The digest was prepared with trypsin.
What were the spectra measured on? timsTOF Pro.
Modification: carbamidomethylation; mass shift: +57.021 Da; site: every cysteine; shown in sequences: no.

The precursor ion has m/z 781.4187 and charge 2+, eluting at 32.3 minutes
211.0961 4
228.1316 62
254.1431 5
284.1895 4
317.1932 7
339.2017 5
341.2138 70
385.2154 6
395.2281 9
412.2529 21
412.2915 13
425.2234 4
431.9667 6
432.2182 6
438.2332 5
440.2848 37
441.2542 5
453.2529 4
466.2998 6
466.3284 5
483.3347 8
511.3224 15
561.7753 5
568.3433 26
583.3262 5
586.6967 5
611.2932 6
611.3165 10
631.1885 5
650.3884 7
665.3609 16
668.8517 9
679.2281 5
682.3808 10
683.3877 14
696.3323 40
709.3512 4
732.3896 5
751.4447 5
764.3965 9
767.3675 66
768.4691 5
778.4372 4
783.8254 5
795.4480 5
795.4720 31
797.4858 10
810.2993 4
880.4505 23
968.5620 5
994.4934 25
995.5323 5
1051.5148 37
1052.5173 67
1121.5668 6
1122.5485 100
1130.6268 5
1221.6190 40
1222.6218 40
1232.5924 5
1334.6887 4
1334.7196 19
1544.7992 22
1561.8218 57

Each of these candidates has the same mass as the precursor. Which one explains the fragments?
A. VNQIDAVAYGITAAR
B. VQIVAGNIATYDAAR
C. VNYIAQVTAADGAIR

Answer: B

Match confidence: very high
Ions assigned: b2 (228.1316), y3 (317.1932), b3 (341.2138), internal-QIVA (412.2529), a4 (412.2915), y4 (432.2182), b4 (440.2848), b5 (511.3224), y11++ (561.7753), b6 (568.3433), y12++ (611.3165), b7-NH3 (665.3609), b7 (682.3808), y6 (696.3323), y7 (767.3675), b8-NH3 (778.4372), b8 (795.4720), y8 (880.4505), y9 (994.4934), y10 (1051.5148), y11 (1122.5485), b11 (1130.6268), y12 (1221.6190), y12 13C (1222.6218), y13 (1334.7196), precursor (1561.8218)